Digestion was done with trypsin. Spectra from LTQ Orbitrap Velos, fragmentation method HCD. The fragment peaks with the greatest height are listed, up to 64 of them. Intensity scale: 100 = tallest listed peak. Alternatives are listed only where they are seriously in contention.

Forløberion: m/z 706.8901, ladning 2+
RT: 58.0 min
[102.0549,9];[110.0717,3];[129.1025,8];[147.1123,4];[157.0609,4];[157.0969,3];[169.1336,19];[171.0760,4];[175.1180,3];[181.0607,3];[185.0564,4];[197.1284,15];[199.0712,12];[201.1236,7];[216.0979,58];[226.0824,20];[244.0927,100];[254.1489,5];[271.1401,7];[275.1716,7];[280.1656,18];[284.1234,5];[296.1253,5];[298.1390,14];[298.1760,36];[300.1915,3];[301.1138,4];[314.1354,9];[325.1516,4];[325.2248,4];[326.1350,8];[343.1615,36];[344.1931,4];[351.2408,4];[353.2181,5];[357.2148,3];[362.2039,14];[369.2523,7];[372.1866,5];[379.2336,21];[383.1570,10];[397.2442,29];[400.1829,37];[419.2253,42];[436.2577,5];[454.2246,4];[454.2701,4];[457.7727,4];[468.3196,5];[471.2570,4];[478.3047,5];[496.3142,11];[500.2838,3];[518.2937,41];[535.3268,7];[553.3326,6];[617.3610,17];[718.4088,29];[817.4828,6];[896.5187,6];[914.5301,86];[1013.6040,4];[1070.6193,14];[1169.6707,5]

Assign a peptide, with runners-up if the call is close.
NEVGVPVTVVGSGAK 99%

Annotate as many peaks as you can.
immonium E	102.0549
y1-H2O	129.1025
y1	147.1123
VG internal	157.0969
VP-CO internal	169.1336
VP internal	197.1284
y2-NH3	201.1236
a2	216.0979
b2-H2O	226.0824
b2	244.0927
GVP internal	254.1489
y3	275.1716
PVT-H2O internal	280.1656
PVT internal	298.1760
VTV internal	300.1915
b3-H2O	325.1516
b3-NH3	326.1350
b3	343.1615
y4-H2O	344.1931
VGVP internal	353.2181
TVVG internal	357.2148
y4	362.2039
a4	372.1866
b4-NH3	383.1570
VPVT internal	397.2442
b4	400.1829
y5	419.2253
y10++	457.7727
PVTVV internal	496.3142
y6-H2O	500.2838
y6	518.2937
PVTVVG internal	553.3326
y7	617.3610
y8	718.4088
y9	817.4828
y10-H2O	896.5187
y10	914.5301
y11	1013.6040
y12	1070.6193

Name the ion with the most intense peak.
That peak, m/z 244.0927, is b2: the first 2 residues (NE), charge 1+.